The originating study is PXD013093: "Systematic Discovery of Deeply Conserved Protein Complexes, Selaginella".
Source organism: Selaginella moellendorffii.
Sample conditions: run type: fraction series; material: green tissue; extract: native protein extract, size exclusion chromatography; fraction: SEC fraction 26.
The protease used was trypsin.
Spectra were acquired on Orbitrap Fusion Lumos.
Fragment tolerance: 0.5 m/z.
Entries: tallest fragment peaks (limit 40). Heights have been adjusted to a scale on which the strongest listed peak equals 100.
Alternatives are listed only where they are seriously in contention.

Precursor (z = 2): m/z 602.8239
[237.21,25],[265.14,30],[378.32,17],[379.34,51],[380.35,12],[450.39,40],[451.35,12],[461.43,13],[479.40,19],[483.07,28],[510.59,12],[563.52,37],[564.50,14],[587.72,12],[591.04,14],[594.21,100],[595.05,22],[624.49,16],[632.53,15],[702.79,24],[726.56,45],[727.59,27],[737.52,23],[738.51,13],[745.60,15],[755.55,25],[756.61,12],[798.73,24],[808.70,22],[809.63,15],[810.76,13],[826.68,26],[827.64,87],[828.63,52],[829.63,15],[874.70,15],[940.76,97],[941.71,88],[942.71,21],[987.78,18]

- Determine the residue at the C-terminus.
  Arginine (R).

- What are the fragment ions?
  379.34 is y_3 +GFR | 450.39 is y_4 +A | 563.52 is y_5 +L | 726.56 is y_6 +Y | 827.64 is y_7 +T | 940.76 is y_8 +L | 265.14 is b_2 +TY | 378.32 is b_3 +L | 479.40 is b_4 +T | 755.55 is b_6 +YL | 826.68 is b_7 +A | 461.43 is b_4-H2O | 624.49 is b_5-H2O | 737.52 is b_6-H2O | 237.21 is a_2 | 594.21 is precursor-H2O++ | 380.35 is y_3 M+1 | 564.50 is y_5 M+1 | 727.59 is y_6 M+1 | 738.51 is b_6-H2O M+1 | 756.61 is b_6 M+1 | 828.63 is y_7 M+1

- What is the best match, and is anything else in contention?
  TYLTYLAGFR
Match confidence: 99%

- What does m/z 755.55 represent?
  The m/z 755.55 peak is b_6, meaning the first 6 residues (TYLTYL), charge 1+.